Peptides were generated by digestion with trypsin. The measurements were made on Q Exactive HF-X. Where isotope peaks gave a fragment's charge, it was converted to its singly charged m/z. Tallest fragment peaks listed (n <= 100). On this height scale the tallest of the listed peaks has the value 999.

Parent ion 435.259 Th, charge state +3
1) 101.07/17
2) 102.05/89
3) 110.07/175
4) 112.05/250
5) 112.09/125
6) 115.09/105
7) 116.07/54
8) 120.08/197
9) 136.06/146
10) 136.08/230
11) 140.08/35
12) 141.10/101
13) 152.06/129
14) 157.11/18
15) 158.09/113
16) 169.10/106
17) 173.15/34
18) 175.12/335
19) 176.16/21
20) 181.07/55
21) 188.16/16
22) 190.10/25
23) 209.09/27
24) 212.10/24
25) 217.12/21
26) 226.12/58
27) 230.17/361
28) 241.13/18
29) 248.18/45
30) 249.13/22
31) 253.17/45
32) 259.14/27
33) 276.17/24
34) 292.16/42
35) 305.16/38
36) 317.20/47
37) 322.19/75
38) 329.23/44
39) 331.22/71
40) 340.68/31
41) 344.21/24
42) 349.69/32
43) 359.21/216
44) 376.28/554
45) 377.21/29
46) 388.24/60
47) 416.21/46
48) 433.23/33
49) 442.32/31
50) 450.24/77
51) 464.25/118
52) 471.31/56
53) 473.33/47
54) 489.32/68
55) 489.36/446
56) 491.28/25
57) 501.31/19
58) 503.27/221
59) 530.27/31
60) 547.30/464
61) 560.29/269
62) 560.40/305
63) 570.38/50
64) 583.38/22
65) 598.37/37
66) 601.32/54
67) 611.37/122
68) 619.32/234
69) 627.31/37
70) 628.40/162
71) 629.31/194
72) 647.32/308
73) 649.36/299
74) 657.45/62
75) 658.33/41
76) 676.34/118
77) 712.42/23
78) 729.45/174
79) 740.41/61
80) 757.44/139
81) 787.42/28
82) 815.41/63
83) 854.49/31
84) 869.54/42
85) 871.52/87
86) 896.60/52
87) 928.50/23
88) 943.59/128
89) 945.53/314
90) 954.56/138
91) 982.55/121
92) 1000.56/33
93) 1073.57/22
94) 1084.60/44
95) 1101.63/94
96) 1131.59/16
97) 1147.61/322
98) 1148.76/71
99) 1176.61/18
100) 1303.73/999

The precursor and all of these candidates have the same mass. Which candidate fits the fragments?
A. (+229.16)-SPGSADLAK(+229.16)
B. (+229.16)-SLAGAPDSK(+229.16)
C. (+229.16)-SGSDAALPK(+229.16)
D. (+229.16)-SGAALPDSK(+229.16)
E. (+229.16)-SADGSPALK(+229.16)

Option E. Matched b and y ions by option: 4 for A, 4 for B, 7 for C, 3 for D and 12 for E.

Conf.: 99%
Fragment assignments: {"376.28": "y(1)", "489.36": "y(2)", "560.40": "y(3)", "657.45": "y(4)", "329.23": "y(4)^2", "317.20": "b(1)", "388.24": "b(2)", "503.27": "b(3)", "560.29": "b(4)", "647.32": "b(5)", "815.41": "b(7)", "928.50": "b(8)", "629.31": "b(5)-H2O", "619.32": "a(5)", "787.42": "a(7)", "230.17": "cleaved tag"}